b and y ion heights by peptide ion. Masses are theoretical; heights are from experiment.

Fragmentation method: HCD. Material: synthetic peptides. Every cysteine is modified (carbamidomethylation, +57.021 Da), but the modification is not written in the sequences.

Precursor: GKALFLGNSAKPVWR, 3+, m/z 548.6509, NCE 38
175.119;0.158 = y1
186.124;0.335 = b2
257.161;0.160 = b3
279.163;0.038 = y4 2+
343.211;0.020 = y5 2+
361.198;0.081 = y2
370.245;0.052 = b4
378.729;0.005 = y6 2+
422.245;0.043 = y7 2+
460.267;0.056 = y3
479.267;0.055 = y8 2+
507.778;0.206 = y9 2+
517.313;0.028 = b5
544.317;0.006 = b11 2+
557.319;1.000 = y4
564.320;0.188 = y10 2+
630.397;0.016 = b6
637.854;0.157 = y11 2+
685.414;0.209 = y5
687.419;0.014 = b7
694.396;0.045 = y12 2+
729.914;0.044 = y13 2+
756.452;0.183 = y6
801.462;0.009 = b8
843.484;0.183 = y7
888.494;0.007 = b9
957.526;0.109 = y8
959.531;0.009 = b10
1014.548;0.470 = y9
1127.632;0.177 = y10
1274.700;0.047 = y11

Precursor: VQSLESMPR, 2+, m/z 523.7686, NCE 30
175.119;0.119 = y1
228.134;0.254 = b2
272.172;0.065 = y2
315.166;0.063 = b3
403.212;0.040 = y3
474.234;0.022 = y8 2+
490.244;0.187 = y4
619.287;0.198 = y5
732.371;0.160 = y6
819.403;1.000 = y7
947.461;0.046 = y8

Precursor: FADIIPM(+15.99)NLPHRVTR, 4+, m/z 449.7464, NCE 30
175.119;0.133 = y1
219.113;0.239 = b2
334.140;0.479 = b3
334.701;0.019 = y5 2+
383.228;0.336 = y6 2+
412.893;0.504 = y10 3+
439.770;0.081 = y7 2+
447.224;0.156 = b4
488.282;0.019 = y12 3+
496.791;0.319 = y8 2+
560.308;0.054 = b5
570.309;0.156 = y9 2+
618.835;1.000 = y10 2+
675.377;0.071 = y11 2+

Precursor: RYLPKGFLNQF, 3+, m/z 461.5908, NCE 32
166.086;0.660 = y1
294.145;0.027 = y2
320.172;0.229 = b2
329.705;0.044 = b5 2+
358.216;0.051 = b6 2+
431.750;0.372 = b7 2+
433.256;1.000 = b3
488.292;0.126 = b8 2+
530.309;0.071 = b4
545.314;0.114 = b9 2+
609.343;0.041 = b10 2+
658.404;0.204 = b5
715.425;0.067 = b6
862.493;0.042 = b7

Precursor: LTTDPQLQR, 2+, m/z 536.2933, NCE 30
175.119;0.137 = y1
215.139;0.357 = b2
303.178;0.051 = y2
321.190;0.220 = y5 2+
378.704;0.044 = y6 2+
431.214;0.054 = b4
479.751;0.039 = y8 2+
544.320;0.057 = y4
641.373;1.000 = y5
756.400;0.211 = y6
857.448;0.504 = y7
958.495;0.146 = y8

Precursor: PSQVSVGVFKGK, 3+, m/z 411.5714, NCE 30
147.113;0.214 = y1
185.092;0.110 = b2
204.134;0.277 = y2
240.152;0.081 = y4 2+
289.687;0.095 = y5 2+
313.151;0.365 = b3
318.197;0.191 = y6 2+
332.229;0.304 = y3
367.732;0.033 = y7 2+
479.298;0.888 = y4
499.251;0.384 = b5
568.327;0.084 = y11 2+
578.366;0.175 = y5
635.388;1.000 = y6
655.341;0.076 = b7
734.456;0.193 = y7
821.488;0.220 = y8
920.556;0.108 = y9

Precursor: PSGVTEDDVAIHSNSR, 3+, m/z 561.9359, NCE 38
175.119;0.275 = y1
185.092;0.585 = b2
242.114;0.410 = b3
262.151;0.049 = y2
300.646;0.379 = y5 2+
341.182;0.133 = b4
357.188;0.084 = y6 2+
376.194;0.079 = y3
392.707;0.071 = y7 2+
442.241;0.060 = y8 2+
463.226;0.626 = y4
499.754;0.040 = y9 2+
557.268;0.072 = y10 2+
600.285;1.000 = y5
672.313;0.086 = y12 2+
713.369;0.500 = y6
784.406;0.638 = y7
801.326;0.208 = b8
883.474;0.184 = y8
998.501;0.162 = y9
1113.528;0.203 = y10
1242.571;0.139 = y11
1343.619;0.112 = y12

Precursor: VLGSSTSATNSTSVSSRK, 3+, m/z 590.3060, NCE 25
213.160;0.109 = b2
270.181;0.013 = b3
357.213;0.008 = b4
390.246;0.001 = y3
426.233;0.003 = y8 2+
477.278;0.007 = y4
483.254;0.002 = y9 2+
533.778;0.005 = y10 2+
569.297;0.013 = y11 2+
576.346;0.002 = y5
612.813;0.030 = y12 2+
632.325;0.001 = b7
663.336;0.046 = y13 2+
706.852;0.070 = y14 2+
750.368;0.066 = y15 2+
778.879;1.000 = y16 2+
835.421;0.127 = y17 2+
851.458;0.005 = y8
965.501;0.003 = y9
1066.549;0.005 = y10
1137.586;0.004 = y11
1224.618;0.002 = y12

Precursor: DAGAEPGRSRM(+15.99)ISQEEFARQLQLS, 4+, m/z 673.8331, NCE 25
106.050;0.149 = y1
187.071;0.097 = b2
219.134;0.223 = y2
244.093;0.021 = b3
315.130;0.008 = b4
347.193;0.021 = y3
534.583;0.016 = b15 3+
577.597;0.024 = b16 3+
629.304;0.011 = b12 2+
674.846;0.194 = y11 2+
702.332;0.032 = b19 3+
736.849;0.016 = b14 2+
745.019;0.060 = b20 3+
750.387;0.015 = y19 3+
774.904;0.033 = y13 2+
782.713;0.311 = b21 3+
801.370;0.045 = b15 2+
817.080;0.022 = y21 3+
825.400;1.000 = b22 3+
836.087;0.037 = y22 3+
863.094;0.224 = b23 3+
865.892;0.051 = b16 2+

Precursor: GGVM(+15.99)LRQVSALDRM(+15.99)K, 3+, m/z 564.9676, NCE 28
115.050;0.042 = b2
147.113;0.117 = y1
214.119;0.347 = b3
225.628;0.396 = y3 2+
283.142;0.062 = y4 2+
294.148;0.032 = y2
315.673;0.100 = b6 2+
339.684;0.277 = y5 2+
361.154;0.265 = b4
375.202;0.214 = y6 2+
379.703;0.554 = b7 2+
418.718;0.499 = y7 2+
429.237;0.322 = b8 2+
450.249;0.271 = y3
468.253;0.103 = y8 2+
472.753;0.369 = b9 2+
474.238;0.064 = b5
508.271;0.226 = b10 2+
532.282;0.044 = y9 2+
610.332;0.408 = y10 2+
622.327;0.062 = b12 2+
630.339;0.200 = b6
666.874;0.656 = y11 2+
678.360;0.608 = y5
700.377;0.128 = b13 2+
740.392;0.946 = y12 2+
749.397;0.692 = y6
758.398;0.537 = b7
773.895;0.106 = b14 2+
789.926;0.084 = y13 2+
836.429;1.000 = y7
857.466;0.240 = b8
935.498;0.092 = y8
944.498;0.084 = b9
1015.535;0.199 = b10
1063.556;0.041 = y9
1243.646;0.061 = b12

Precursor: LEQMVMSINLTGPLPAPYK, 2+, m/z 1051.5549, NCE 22
147.113;0.270 = y1
371.193;0.319 = b3
407.229;1.000 = y3
502.233;0.355 = b4
575.319;0.532 = y5
601.301;0.653 = b5
732.342;0.471 = b6
785.456;0.218 = y7
842.477;0.550 = y8
932.458;0.227 = b8
943.525;0.388 = y9
1056.609;0.206 = y10
1159.585;0.191 = b10
1170.652;0.792 = y11
1260.633;0.210 = b11
1283.736;0.139 = y12
1501.808;0.771 = y14
1695.881;0.236 = b16

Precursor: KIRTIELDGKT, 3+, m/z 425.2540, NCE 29
120.066;1.000 = y1
199.647;0.012 = b3 2+
210.608;0.010 = y4 2+
242.186;0.012 = b2
248.160;0.098 = y2
250.171;0.038 = b4 2+
267.150;0.071 = y5 2+
305.182;0.354 = y3
306.713;0.110 = b5 2+
331.671;0.002 = y6 2+
371.235;0.290 = b6 2+
398.287;0.028 = b3
420.209;0.177 = y4
427.777;0.141 = b7 2+
485.290;0.259 = b8 2+
499.335;0.023 = b4
513.801;0.130 = b9 2+
516.788;0.097 = y9 2+
533.293;0.132 = y5
573.330;0.289 = y10 2+
577.848;0.121 = b10 2+
612.419;0.051 = b5
662.336;0.054 = y6
741.462;0.132 = b6
775.420;0.005 = y7
854.546;0.044 = b7
876.467;0.004 = y8
969.573;0.099 = b8
1026.594;0.116 = b9

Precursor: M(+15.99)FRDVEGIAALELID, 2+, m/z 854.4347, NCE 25
247.129;0.092 = y2
360.213;0.036 = y3
482.731;0.060 = b8 2+
489.255;0.031 = y4
518.250;0.292 = b9 2+
553.769;0.639 = b10 2+
602.340;0.021 = y5
610.311;0.490 = b11 2+
665.308;0.019 = b5
674.832;1.000 = b12 2+
731.374;0.210 = b13 2+
787.916;0.031 = b14 2+
794.350;0.044 = b6
851.372;0.016 = b7
964.456;0.187 = b8
1035.493;0.163 = b9
1106.530;0.219 = b10
1219.614;0.108 = b11
1348.657;0.153 = b12
1461.741;0.082 = b13

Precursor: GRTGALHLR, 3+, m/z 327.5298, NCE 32
158.092;0.113 = b3 2+
175.119;0.727 = y1
213.135;0.522 = y3 2+
214.130;0.105 = b2
222.122;0.008 = b5 2+
269.677;0.041 = y4 2+
288.203;1.000 = y2
305.195;0.009 = y5 2+
315.178;0.051 = b3
333.706;0.021 = y6 2+
372.199;0.334 = b4
425.262;0.793 = y3
443.236;0.908 = b5
538.346;0.117 = y4
556.320;0.223 = b6
609.383;0.028 = y5
666.405;0.040 = y6